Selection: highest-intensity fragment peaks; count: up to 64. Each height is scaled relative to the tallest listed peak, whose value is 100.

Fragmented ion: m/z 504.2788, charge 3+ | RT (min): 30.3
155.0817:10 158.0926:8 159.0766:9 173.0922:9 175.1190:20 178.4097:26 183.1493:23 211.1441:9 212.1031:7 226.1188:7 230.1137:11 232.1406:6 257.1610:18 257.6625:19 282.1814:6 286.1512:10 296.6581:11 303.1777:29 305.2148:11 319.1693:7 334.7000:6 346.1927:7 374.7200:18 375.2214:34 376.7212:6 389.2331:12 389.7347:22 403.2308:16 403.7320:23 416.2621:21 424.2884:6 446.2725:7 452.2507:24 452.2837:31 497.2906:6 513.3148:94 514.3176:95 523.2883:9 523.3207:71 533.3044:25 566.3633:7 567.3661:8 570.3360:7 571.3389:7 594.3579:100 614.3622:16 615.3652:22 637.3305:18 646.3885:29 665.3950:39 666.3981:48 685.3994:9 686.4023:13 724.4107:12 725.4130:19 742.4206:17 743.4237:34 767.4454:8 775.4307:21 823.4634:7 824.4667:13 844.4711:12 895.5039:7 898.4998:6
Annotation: 175.1190: y1, 446.2725: y4, 533.3044: y5, 646.3885: y6, 775.4307: y7, 452.2507: b1, 523.2883: b2, 637.3305: b3, 158.0926: y1-NH3, 305.2148: whole tag
Possible identities: {"[TMTpro]-M[Oxidation]ANVELSSLAR": "90%"}
Modifications: a TMTpro tag on the N-terminus and oxidation on M1; Elemental formula: C57[13C]7H112N16[15N]2O21S; Monoisotopic mass: 1509.8146 Da; Precursor error: +0.0 ppm; Intensity explained: 14%; Cleavages seen: 8 of 10; From protein: Acidic leucine-rich nuclear phosphoprotein 32 family member E (ANP32E, Q9BTT0); Residues: 49-59; Measured neutral mass: 1509.815 Da

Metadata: Taxonomy: Homo sapiens. Experimental condition: strain: HCT116; material: cell lysate; extract: soluble fraction after 48-58 °C heat gradient; multiplexed treatments: water control, O-acetyl-ADP-ribose, ADP-ribose, nicotinamide, NAD, AMP (1 mM each). Proteolytic enzyme: trypsin. Acquisition: HCD on Orbitrap Fusion Lumos.